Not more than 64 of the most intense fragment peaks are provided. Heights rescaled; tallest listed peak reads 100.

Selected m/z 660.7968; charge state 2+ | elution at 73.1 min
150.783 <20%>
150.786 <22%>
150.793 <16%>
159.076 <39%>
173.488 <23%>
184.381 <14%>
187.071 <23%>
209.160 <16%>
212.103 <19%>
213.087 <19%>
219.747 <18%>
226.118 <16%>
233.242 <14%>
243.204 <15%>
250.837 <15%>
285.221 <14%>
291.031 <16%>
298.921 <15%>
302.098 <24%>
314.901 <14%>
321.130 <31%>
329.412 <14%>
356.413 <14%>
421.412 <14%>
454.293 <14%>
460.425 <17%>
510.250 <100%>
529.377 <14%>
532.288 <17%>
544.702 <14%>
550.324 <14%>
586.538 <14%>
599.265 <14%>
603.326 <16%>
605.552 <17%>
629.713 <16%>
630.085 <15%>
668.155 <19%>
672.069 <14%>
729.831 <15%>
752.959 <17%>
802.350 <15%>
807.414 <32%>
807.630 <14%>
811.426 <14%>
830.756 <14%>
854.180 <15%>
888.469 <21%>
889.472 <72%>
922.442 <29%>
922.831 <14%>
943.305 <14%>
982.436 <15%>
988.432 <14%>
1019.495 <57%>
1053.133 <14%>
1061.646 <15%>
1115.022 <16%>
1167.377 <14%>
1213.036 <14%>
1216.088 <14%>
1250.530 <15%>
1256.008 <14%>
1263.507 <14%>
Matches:
- DADPDFGAWQAK (confidence 99%)
Mods: none
Precursor mass error: +0.6 ppm
Intensity explained: 27%
Bonds covered: 6 of 11
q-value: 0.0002
From protein: Uncharacterized protein (CHLRE_06g278221v5, A0A2K3DP79)
Residues: 733-744
Precursor neutral mass: 1319.579 Da
Explained peaks:
150.783 <20%> (?)
150.786 <22%> (?)
150.793 <16%> (?)
159.076 <39%> (a2)
173.488 <23%> (?)
184.381 <14%> (?)
187.071 <23%> (b2)
209.160 <16%> (?)
212.103 <19%> (?)
213.087 <19%> (?)
219.747 <18%> (?)
226.118 <16%> (?)
233.242 <14%> (?)
243.204 <15%> (?)
250.837 <15%> (?)
285.221 <14%> (?)
291.031 <16%> (?)
298.921 <15%> (?)
302.098 <24%> (b3)
314.901 <14%> (?)
321.130 <31%> (?)
329.412 <14%> (?)
356.413 <14%> (?)
421.412 <14%> (?)
454.293 <14%> (?)
460.425 <17%> (?)
510.250 <100%> (y9(2+))
529.377 <14%> (?)
532.288 <17%> (y4)
544.702 <14%> (?)
550.324 <14%> (?)
586.538 <14%> (?)
599.265 <14%> (?)
603.326 <16%> (y5)
605.552 <17%> (?)
629.713 <16%> (?)
630.085 <15%> (?)
668.155 <19%> (?)
672.069 <14%> (?)
729.831 <15%> (?)
752.959 <17%> (?)
802.350 <15%> (?)
807.414 <32%> (y7)
807.630 <14%> (?)
811.426 <14%> (?)
830.756 <14%> (?)
854.180 <15%> (?)
888.469 <21%> (?)
889.472 <72%> (?)
922.442 <29%> (y8)
922.831 <14%> (?)
943.305 <14%> (?)
982.436 <15%> (?)
988.432 <14%> (?)
1019.495 <57%> (y9)
1053.133 <14%> (?)
1061.646 <15%> (?)
1115.022 <16%> (?)
1167.377 <14%> (?)
1213.036 <14%> (?)
1216.088 <14%> (?)
1250.530 <15%> (?)
1256.008 <14%> (?)
1263.507 <14%> (?)

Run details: Sample species: Chlamydomonas reinhardtii. Soluble secretome of mating Chlamydomonas reinhardtii gametes (plus and minus mixed) was analysed to find proteases and cleaved extracellular matrix proteins such as pherophorins. Proteins were fractionated by SDS-PAGE gel slices and identified by LC-MS/MS. Runs are replicate secretome preparations without a comparison between conditions. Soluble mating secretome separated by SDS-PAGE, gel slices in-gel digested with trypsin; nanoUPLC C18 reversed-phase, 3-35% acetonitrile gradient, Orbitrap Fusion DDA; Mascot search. The sample: material: soluble secretome of mating gametes; extract: SDS-PAGE gel slice, tryptic digest. Peptides were produced with trypsin as the protease. Measured on Orbitrap Fusion.